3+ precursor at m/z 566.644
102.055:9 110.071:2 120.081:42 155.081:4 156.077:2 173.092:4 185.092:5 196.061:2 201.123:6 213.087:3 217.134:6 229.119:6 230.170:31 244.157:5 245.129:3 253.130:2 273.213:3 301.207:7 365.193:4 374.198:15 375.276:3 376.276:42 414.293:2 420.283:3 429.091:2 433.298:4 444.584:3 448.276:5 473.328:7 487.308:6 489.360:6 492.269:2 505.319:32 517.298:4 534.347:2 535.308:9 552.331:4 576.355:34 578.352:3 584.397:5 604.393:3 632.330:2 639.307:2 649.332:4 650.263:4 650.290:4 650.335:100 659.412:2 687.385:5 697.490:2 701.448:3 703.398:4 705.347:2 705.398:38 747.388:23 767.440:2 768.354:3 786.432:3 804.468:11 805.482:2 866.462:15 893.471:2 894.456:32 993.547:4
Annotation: 650.335 b4; 376.276 y1; 120.081 immonium F; 705.398 y4; 576.355 y3; 505.319 y2; 894.456 b6; 230.170 whole tag; 747.388 b5; 866.462 a6; 804.468 y5; 102.055 immonium E; 535.308 b3; 301.207 b1; 229.119 int. VE; 487.308 y2-H2O; 201.123 int. VE-CO; 217.134 int. PF-CO; 185.092 int. DP-CO; 448.276 b2; 687.385 y4-H2O; 244.157 y2-H2O^2+; 517.298 b3-H2O; 273.213 a1; 245.129 int. PF; 420.283 a2; 213.087 int. DP; 632.330 b4-H2O
Interpretation: [TMT6plex]-AFSDPFVEAEK[TMT6plex] (confidence 99%)
PTMs: a TMT 6/10/11-plex tag on the N-terminus and a TMT 6/10/11-plex tag on K11; Molecular formula: C73[13C]8H122N14[15N]2O23; Calculated monoisotopic mass: 1696.9078 Da; Backbone bonds with an ion: 10 of 10; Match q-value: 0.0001; Protein's organism: Rattus norvegicus; Neutral mass: 1696.910 Da; Order not shown by the fragments: none

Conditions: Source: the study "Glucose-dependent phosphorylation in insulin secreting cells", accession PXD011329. The sample was prepared from Rattus norvegicus. Recorded for this sample: strain: INS-1E; material: cell lysate; medium: Krebs-Ringer bicarbonate HEPES buffer; multiplexed conditions: high glucose 16.7 mM and low glucose 2.5 mM at 5, 30 and 60 min. The proteins underwent trypsin digestion. The measurements were made on LTQ Orbitrap Elite.